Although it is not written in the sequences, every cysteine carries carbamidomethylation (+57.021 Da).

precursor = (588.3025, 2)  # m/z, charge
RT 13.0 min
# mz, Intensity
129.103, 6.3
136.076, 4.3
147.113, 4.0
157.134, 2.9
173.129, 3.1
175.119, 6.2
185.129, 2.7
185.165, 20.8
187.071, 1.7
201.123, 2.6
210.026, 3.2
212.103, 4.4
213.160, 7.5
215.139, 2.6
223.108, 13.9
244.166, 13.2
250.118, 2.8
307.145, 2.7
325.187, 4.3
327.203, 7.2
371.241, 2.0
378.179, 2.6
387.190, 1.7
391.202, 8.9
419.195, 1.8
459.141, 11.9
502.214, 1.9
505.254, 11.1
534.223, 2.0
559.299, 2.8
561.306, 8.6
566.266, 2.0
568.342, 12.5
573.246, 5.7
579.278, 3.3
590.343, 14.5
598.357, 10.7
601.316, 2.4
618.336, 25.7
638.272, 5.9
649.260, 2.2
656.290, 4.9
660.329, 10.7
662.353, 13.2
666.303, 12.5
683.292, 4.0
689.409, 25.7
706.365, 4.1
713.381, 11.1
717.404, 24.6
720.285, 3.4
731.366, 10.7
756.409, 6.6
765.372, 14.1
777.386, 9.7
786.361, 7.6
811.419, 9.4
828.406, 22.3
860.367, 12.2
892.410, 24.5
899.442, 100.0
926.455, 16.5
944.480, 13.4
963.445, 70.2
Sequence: VIADDTGIM(ox)PK
Confidence in the match: 0.99
Could also be: nothing close
Modifications: oxidation on M9
Precursor mass error: +0.1 ppm
Matched intensity: 50%
Residues the ladder does not order: V1-I2, G7-I8
Marked peaks:
y1-H2O	129.10
y1	147.11
a2	185.17
b2	213.16
y2	244.17
y3-CH4SO	327.20
internal DTGI	387.19
y3	391.20
internal TGIM(ox)	419.20
y5	561.31
y6-CH4SO	598.36
y6	662.35
y7-CH4SO	713.38
y7	777.39
y8-CH4SO	828.41
y8	892.41
y9-CH4SO	899.44
y9	963.45

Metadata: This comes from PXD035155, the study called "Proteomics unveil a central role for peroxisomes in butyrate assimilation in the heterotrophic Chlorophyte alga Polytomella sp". The sample analysed here came from Polytomella sp. SAG 198.80. The proteins underwent trypsin digestion. Which instrument? Q Exactive HF.